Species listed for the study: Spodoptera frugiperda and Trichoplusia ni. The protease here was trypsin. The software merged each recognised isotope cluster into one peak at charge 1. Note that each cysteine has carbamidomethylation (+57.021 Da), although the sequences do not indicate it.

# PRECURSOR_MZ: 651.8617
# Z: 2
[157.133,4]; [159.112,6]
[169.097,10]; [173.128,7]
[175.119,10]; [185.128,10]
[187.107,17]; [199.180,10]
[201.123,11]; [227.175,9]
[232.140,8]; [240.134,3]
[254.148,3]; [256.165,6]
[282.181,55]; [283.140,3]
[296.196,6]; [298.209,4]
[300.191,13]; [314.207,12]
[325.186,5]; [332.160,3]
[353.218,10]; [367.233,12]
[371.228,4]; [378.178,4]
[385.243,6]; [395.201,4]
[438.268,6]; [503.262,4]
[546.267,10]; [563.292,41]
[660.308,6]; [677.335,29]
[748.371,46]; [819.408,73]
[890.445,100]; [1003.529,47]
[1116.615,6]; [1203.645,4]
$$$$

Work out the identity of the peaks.
y1 (175.119) | y2 (232.140) | y3 (395.201) | y5 (563.292) | y6 (677.335) | y7 (748.371) | y8 (819.408) | y9 (890.445) | y10 (1003.529) | y11 (1116.615) | y12 (1203.645) | b2 (187.107) | b3 (300.191) | y3-NH3 (378.178) | y5-NH3 (546.267) | y6-NH3 (660.308) | b2-H2O (169.097) | b3-H2O (282.181) | a2 (159.112) | int. LA-CO (157.133) | int. SI-CO (173.128) | int. LA (185.128) | int. IL-CO (199.180) | int. SI (201.123) | int. IL (227.175) | int. LAA (256.165) | int. ANP (283.140) | int. SIL-H2O (296.196) | int. ILA (298.209) | int. SIL (314.207) | int. PAY (332.160) | int. SILA (385.243)

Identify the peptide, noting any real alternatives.
VSILAAANPAYGR (prob. 0.99)